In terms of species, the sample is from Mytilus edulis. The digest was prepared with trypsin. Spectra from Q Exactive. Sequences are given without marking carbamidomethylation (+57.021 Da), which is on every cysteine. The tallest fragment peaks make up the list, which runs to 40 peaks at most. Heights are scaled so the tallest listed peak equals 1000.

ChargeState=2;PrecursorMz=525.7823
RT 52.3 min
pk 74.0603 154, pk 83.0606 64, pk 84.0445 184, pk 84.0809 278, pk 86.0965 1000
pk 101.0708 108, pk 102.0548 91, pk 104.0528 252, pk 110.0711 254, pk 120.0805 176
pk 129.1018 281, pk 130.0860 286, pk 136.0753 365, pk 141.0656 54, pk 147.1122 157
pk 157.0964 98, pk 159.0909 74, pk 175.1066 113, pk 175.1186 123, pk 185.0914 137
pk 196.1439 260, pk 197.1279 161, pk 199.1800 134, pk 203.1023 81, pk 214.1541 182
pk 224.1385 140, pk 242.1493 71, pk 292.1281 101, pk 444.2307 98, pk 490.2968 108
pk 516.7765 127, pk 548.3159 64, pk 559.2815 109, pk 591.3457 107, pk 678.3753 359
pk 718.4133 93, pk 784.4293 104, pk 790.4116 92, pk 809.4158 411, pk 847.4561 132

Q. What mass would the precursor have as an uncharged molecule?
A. By the relation M = (m/z − 1.00728) × 2, M is 1049.550 Da.

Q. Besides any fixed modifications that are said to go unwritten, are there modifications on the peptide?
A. Negative.

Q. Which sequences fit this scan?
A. QLMSTTLTR
Match confidence: firm, 99%

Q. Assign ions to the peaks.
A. 74.0603 (imm(T)), 84.0445 (imm(Q-NH3)), 86.0965 (imm(L/I)), 101.0708 (a1+), 104.0528 (imm(M)), 175.1066 (internal-TT-CO), 175.1186 (y1+), 185.0914 (internal-TT-H2O), 203.1023 (internal-TT), 214.1541 (a2+), 224.1385 (b2-H2O+), 242.1493 (b2+), 490.2968 (y4+), 516.7765 (p-H2O++), 591.3457 (y5+), 678.3753 (y6+), 809.4158 (y7+)

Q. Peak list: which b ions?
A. b2.

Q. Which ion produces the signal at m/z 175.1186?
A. That peak, m/z 175.1186, is y1+: the last residue (R), charge 1+.

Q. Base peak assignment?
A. m/z: 86.0965 | Ion: imm(L/I) | Description: the immonium ion of leucine or isoleucine

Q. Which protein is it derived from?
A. Uncharacterized protein (MEDL_28746, A0A8S3S9U1), residues 273 to 281.